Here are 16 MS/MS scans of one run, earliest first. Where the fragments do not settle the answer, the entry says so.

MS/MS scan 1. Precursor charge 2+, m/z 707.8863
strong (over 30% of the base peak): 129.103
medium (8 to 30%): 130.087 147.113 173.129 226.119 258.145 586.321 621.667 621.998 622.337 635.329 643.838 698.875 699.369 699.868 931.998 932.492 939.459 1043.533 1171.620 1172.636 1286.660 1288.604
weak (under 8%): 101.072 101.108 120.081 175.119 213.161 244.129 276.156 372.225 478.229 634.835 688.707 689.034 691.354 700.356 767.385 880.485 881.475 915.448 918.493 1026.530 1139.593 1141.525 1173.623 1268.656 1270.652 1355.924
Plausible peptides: {"KDKYINELLEK + a sodium ion in place of a proton (+21.982 Da) (site open)": "90%"}
Neutral mass: 1413.758 Da
What each peak is:
y1-H2O 129.103
y1 147.113
y8 1043.533
y10 1286.660
y1-NH3 130.087
y9(2+) 586.321
prec-NH3(2+) 13C 699.868
b2-H2O 226.119
prec-NH3(2+) 699.369
y9 1171.620
y10(2+) 643.838
prec-H2O(2+) 698.875
y5-H2O 635.329
y2-H2O 258.145
b2 244.129
b3 372.225
b10(2+) 634.835
b8 1026.530
y2 276.156
b10 1268.656
b9 1139.593
y7 880.485
y6 767.385
a1 101.108

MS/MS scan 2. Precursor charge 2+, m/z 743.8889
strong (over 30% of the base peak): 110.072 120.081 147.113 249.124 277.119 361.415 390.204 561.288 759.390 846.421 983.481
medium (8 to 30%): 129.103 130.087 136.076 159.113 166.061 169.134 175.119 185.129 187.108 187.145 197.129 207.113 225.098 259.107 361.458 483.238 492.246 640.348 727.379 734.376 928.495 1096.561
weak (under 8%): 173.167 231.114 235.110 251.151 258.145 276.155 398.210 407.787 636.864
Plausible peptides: {"EFIIHSPTPTSEK via the M+1 peak": "99%"}
Modified residues: none
Matched intensity: 76%
Neutral mass: 1485.763 Da (M+1 peak)
What each peak is:
b2 277.119
imm. H 110.072
y8 846.421
y7 759.390
y9 983.481
y5 561.288
b3 390.204
a2 249.124
imm. F 120.081
y1 147.113
y1-H2O 129.103
y9(2+) 492.246
b6 727.379
prec-H2O(2+) 734.376
internal HS 225.098
y1-NH3 130.087
y10 1096.561
y9-H2O(2+) 483.238
b2-H2O 259.107
b5 640.348
internal IH 251.151
y2 276.155
y2-H2O 258.145

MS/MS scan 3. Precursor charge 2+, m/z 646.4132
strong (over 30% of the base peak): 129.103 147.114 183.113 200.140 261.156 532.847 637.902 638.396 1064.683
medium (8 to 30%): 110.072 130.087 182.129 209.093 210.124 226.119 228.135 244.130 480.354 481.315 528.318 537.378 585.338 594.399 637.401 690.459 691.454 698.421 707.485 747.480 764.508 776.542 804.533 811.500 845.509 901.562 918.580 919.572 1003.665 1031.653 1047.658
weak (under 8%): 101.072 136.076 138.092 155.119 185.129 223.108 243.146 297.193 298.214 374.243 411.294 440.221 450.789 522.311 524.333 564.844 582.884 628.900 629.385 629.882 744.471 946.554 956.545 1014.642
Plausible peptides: {"QVPK[Dimethyl]LLGPGLNK": "90%"}
Modified residues: dimethylation on K4
Matched intensity: 70%
Neutral mass: 1290.812 Da
What each peak is:
a2 200.140
y1-H2O 129.103
y10(2+) 532.847
prec-NH3(2+) 637.902
y2 261.156
y10 1064.683
y1 147.114
b6 707.485
b2 228.135
y1-NH3 130.087
y2-NH3 244.130
y6 585.338
b9 918.580
prec-H2O(2+) 637.401
b7 764.508
internal PK[Dimethyl]LLG 537.378
internal PK[Dimethyl]LL 480.354
y5 528.318
b7-NH3 747.480
b4 481.315
b2-H2O 210.124
y8 811.500
b6-NH3 690.459
y10-NH3 1047.658
b9-NH3 901.562
b5 594.399
y7 698.421
y10-NH3(2+) 524.333
b9-H2O(2+) 450.789
b11-NH3(2+) 564.844
a1 101.072
y2-H2O 243.146
b10-NH3 1014.642
y3 374.243
a3 297.193

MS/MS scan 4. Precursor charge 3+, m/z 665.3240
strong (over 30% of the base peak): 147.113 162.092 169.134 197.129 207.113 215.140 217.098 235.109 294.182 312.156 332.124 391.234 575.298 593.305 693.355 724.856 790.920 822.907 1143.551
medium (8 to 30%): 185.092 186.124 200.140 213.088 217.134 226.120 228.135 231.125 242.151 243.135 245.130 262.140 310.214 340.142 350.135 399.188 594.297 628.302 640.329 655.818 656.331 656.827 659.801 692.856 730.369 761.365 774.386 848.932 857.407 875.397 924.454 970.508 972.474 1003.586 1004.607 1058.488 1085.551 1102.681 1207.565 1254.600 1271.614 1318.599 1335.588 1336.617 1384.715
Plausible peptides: {"FSDPVIQSDM[Oxidation]KHW[Oxidation]PFK": "75%"}
Neutral mass: 1992.950 Da
What each peak is:
y3 391.234
a2 207.113
y4-H2O 575.298
y13(2+) 822.907
y1 147.113
b3-H2O 332.124
y13-CH4SO(2+) 790.920
y11(2+) 724.856
y2 294.182
b2-H2O 217.098
b2 235.109
internal DPV 312.156
y11-CH4SO(2+) 13C 693.355
y4 593.305
y5 730.369
y9 1207.565
b8-NH3 857.407
internal PVI 310.214
internal SDPV 399.188
y12(2+) 774.386
y11-CH4SO(2+) 692.856
y10-NH3(2+) 659.801
y10-CH4SO 1271.614
internal PVIQSD 640.329
y10-NH3 1318.599
b3 350.135

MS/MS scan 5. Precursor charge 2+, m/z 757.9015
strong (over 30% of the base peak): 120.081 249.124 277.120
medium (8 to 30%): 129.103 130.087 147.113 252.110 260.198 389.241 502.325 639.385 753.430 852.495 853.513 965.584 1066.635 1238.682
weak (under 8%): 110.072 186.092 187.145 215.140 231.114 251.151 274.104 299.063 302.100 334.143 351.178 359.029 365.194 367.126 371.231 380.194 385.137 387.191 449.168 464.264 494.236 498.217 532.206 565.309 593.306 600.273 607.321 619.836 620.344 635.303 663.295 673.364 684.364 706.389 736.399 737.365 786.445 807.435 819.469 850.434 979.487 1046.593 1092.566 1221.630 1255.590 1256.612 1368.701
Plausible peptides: {"FEGDTLVNHIELK": "75%"}
Neutral mass: 1513.788 Da
What each peak is:
imm. F 120.081
a2 249.124
b2 277.120
y11 1238.682
y6 753.430
y1 147.113
y7 852.495
y2 260.198
y9 1066.635
y5 639.385
y1-H2O 129.103
y4 502.325
y1-NH3 130.087
y8 965.584
y3 389.241
internal NH 252.110
internal NHI 365.194
internal GDT 274.104
b4 449.168
internal VNH 351.178
internal TL-CO 187.145
internal NHIE 494.236
y3-H2O 371.231
internal LVNH 464.264
imm. H 110.072
b3 334.143
y11(2+) 13C 620.344
y11(2+) 619.836
internal EGD 302.100
internal TL 215.140
a6 635.303
internal HIE 380.194
b5-H2O 532.206
b6 663.295
internal HI 251.151
y12(2+) 684.364
b12 1368.701
y6-NH3 736.399
b11 1255.590
internal GDTL 387.191

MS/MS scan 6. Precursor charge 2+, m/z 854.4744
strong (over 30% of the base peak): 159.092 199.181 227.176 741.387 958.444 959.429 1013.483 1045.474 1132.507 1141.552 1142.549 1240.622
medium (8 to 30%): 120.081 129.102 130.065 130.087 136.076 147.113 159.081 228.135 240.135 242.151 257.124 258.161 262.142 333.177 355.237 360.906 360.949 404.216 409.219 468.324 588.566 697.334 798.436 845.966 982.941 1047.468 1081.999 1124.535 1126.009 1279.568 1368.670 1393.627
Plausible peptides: unassigned
Neutral mass: 1706.934 Da

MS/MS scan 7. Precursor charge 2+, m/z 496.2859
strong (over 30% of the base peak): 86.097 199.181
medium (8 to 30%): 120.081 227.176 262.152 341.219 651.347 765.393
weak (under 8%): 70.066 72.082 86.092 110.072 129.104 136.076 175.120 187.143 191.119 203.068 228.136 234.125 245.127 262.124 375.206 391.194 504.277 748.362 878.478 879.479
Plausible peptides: {"LINEIFSR": "98%"}
Modified residues: none
Matched intensity: 84%
Neutral mass: 990.557 Da
Termini: one end was not made by the enzyme
What each peak is:
imm. L/I 86.097
a2 199.181
y6 765.393
imm. F 120.081
b3 341.219
y2 262.152
y5 651.347
b2 227.176
y6-NH3 748.362
y7 13C 879.479
y7 878.478
y1 175.120
y2-NH3 245.127
internal IN 228.136

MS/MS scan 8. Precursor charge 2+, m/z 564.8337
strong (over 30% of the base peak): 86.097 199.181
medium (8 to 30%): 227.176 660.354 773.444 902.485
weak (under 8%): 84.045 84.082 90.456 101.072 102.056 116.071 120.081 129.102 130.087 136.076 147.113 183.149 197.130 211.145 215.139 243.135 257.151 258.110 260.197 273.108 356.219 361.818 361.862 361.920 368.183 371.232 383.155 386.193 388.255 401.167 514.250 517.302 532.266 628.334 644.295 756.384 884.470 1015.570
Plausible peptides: {"ILELE[Methyl]EQLK": "85%"}
Modified residues: methylation on E5
Matched intensity: 91%
Neutral mass: 1127.653 Da
What each peak is:
imm. L/I 86.097
a2 199.181
y7 902.485
b2 227.176
y6 773.444
y5 660.354
y8 1015.570
internal LE-CO 215.139
internal LE 243.135
y4 517.302
y2 260.197
b3 356.219
imm. K-NH3 84.082
internal E[Methyl]E 273.108
internal ELE[Methyl]-H2O 368.183
y7-H2O 884.470
y1-H2O 129.102
imm. E-H2O 84.045
y3 388.255
internal LE[Methyl]EQ 514.250
internal E[Methyl]EQ 401.167
internal EQ 258.110
y1 147.113
internal LE[Methyl] 257.151
internal ELE[Methyl] 386.193
y3-NH3 371.232
imm. E 102.056
internal E[Methyl]EQ-H2O 383.155
y1-NH3 130.087
imm. Q 101.072

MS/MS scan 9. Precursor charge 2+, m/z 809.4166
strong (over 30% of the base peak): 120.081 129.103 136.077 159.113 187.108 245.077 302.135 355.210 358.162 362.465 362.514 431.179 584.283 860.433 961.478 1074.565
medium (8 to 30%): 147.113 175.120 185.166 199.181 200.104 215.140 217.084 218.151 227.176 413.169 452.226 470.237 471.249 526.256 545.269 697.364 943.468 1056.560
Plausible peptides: {"SVDELLTYINN[Deamidated]HAK": "98%"}
Modified residues: deamidation on N11
Matched intensity: 82%
Neutral mass: 1616.819 Da
What each peak is:
y8 961.478
y1-H2O 129.103
internal DE 245.077
a2 159.113
y3 355.210
b3 302.135
b4 431.179
y7 860.433
y9 1074.565
b2 187.108
internal DEL 358.162
y5 584.283
imm. Y 136.077
y8-H2O 943.468
b5-H2O 526.256
y4 470.237
internal LL 227.176
y9-H2O 1056.560
internal DELL 471.249
y1 147.113
y6 697.364
b4-H2O 413.169
internal LT 215.140
internal DE-CO 217.084
internal LL-CO 199.181
y4-H2O 452.226
y2 218.151

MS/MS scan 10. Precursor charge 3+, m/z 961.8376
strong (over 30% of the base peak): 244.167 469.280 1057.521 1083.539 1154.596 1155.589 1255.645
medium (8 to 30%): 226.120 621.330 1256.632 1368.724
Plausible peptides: {"TKEQIEQEAIASSVITADANNSLPQPK via the M+1 peak": "90%"}
Modified residues: none
Matched intensity: 85%
Neutral mass: 2882.491 Da (M+1 peak)
What each peak is:
y4 469.280
y2 244.167
y12 1255.645
y11 1154.596
y10 1083.539
b9 1057.521
y13 1368.724
b11(2+) 621.330
internal PQ 226.120

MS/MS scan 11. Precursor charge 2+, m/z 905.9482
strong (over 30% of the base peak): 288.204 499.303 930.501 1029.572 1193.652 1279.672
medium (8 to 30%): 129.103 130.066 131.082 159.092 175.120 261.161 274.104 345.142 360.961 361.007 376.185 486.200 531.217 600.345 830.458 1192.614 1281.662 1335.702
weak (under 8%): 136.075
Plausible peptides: {"TGDAWSYVTTQTPNLR via the M+1 peak": "99%"}
Modified residues: none
Matched intensity: 68%
Neutral mass: 1809.882 Da (M+1 peak)
What each peak is:
y8 930.501
y11 1279.672
y2 288.204
y9 1029.572
y4 499.303
imm. W 159.092
b3 274.104
y1 175.120
b5 531.217
y5 600.345
b4 345.142
a2 131.082
imm. Y 136.075

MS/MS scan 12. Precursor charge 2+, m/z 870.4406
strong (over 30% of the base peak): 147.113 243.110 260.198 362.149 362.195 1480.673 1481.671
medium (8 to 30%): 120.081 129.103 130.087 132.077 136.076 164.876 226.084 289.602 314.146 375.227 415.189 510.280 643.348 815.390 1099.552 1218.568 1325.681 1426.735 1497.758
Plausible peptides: {"NQATLNPENTIFDIK and a sodium ion in place of a proton (+21.982 Da), position not fixed by the fragments": "90%"}
Neutral mass: 1738.867 Da
What each peak is:
b13 13C 1481.671
b13 1480.673
y2 260.198
b2 243.110
y1 147.113
y1-NH3 130.087
y1-H2O 129.103
b3 314.146
y12 1426.735
y11 1325.681
y13 1497.758
imm. F 120.081
b11 1218.568
y3 375.227
b2-NH3 226.084
b4 415.189

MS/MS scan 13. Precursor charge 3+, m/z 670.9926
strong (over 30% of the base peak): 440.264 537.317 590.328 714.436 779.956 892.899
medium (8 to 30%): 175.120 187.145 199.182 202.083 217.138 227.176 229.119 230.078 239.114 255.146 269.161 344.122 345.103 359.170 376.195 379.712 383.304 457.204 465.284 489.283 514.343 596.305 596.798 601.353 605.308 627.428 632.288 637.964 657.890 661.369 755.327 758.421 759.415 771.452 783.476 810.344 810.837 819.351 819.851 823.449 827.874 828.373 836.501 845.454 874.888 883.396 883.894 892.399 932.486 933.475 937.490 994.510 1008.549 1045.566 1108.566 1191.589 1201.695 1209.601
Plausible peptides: {"VKEGYFANIDINSLFDK, carrying a calcium ion in place of two protons (+37.947 Da) at an undetermined site": "40%"}
Neutral mass: 2009.956 Da
What each peak is:
y15(2+) 13C 892.899
y14-NH3(2+) 13C 819.851
y15-NH3(2+) 883.894
y15(2+) 892.399
y14-NH3(2+) 819.351
y15-H2O(2+) 883.396
y16(3+) 637.964
y14(2+) 827.874

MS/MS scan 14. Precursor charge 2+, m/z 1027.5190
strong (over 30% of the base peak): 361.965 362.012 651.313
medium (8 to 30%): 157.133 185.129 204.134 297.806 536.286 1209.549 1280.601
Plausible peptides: {"AIIESFLAWEDKN[Deamidated]GGFAGK": "90%"}
Modified residues: deamidation on N13
Matched intensity: 56%
Neutral mass: 2053.023 Da
What each peak is:
y7 651.313
y6 536.286
y11 1209.549
y12 1280.601
y2 204.134
b2 185.129
a2 157.133

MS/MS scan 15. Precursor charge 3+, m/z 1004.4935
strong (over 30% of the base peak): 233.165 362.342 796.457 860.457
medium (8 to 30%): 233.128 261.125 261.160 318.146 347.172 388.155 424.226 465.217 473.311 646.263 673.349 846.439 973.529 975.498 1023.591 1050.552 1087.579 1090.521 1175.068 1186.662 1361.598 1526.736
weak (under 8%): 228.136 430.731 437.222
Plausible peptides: {"LFYYEKEGDSEPYGFVNLPE[Methyl]M[Oxidation]INVK": "40%"}
Neutral mass: 3010.459 Da
What each peak is:
y7 860.457
y7-CH4SO 796.457
a2 233.165
b11 1361.598
internal PY-CO 233.128
y9 1087.579
b2 261.160
internal PE[Methyl]M[Oxidation] 388.155
y10 1186.662
b3 424.226
y8 973.529
internal PYG 318.146
internal PY 261.125
y4 473.311
y9-CH4SO 1023.591
internal PYGF 465.217
internal NL 228.136
y7(2+) 430.731

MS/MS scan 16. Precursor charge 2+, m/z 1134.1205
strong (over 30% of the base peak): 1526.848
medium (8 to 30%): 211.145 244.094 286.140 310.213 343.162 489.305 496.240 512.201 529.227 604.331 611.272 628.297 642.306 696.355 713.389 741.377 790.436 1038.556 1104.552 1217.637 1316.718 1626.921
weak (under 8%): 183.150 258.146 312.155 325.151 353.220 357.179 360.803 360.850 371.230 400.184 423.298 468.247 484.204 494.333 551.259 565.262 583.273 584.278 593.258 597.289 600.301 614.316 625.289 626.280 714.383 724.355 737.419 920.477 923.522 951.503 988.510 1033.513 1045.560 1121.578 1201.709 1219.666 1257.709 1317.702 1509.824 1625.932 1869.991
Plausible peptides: {"IN[Deamidated]GINEVPLVIANESVDTLQK": "98%"}
Modified residues: deamidation on N2
Matched intensity: 68%
Neutral mass: 2266.226 Da
What each peak is:
y14 1526.848
y10 1104.552
y11 1217.637
b7 741.377
internal NEV 343.162
a7 713.389
b3 286.140
b6 642.306
y7 790.436
internal NE 244.094
internal VPL 310.213
y5 604.331
y4 489.305
internal PL 211.145
y12 1316.718
b5-NH3 496.240
internal N[Deamidated]GIN 400.184
y14-NH3 1509.824
b7-NH3 724.355
y15 1625.932
y3-NH3 371.230
y9 1033.513
b6-NH3 625.289
internal PLVI 423.298
a3 258.146
internal INE 357.179
a6 614.316
internal PLVIA 494.333
b9 951.503
internal NEV-H2O 325.151
a9 923.522
internal PL-CO 183.150

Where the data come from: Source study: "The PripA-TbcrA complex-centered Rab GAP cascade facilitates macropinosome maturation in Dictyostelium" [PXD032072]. This one is from Dictyostelium discoideum. Proteins were cut into peptides with trypsin. Mass spectrometer: Q Exactive. Fragmentation method: HCD.